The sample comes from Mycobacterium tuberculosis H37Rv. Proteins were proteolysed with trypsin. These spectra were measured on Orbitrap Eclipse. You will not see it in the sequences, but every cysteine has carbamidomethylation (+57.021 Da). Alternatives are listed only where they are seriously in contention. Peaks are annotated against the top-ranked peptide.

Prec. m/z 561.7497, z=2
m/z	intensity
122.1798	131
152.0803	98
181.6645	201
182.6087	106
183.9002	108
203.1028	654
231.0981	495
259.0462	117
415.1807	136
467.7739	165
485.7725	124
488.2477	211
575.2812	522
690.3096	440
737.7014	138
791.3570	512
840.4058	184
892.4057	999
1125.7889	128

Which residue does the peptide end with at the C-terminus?
R, arginine.

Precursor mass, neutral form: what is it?
From (m/z − 1.00728) × 2 we get 1121.485 Da.

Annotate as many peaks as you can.
y8 892.4057
a2 203.1028
y5 575.2812
y7 791.3570
b2 231.0981
y6 690.3096
y4 488.2477
b4-H2O 415.1807

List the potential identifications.
TETTDSPSER
Posterior probability: 0.99

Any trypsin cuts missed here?
Zero.

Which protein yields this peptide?
Signal peptidase I (lepB, P9WKA1), residues 2 to 11.

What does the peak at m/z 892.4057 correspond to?
For m/z 892.4057, the assignment is y8: the last 8 residues (TTDSPSER), charge 1+.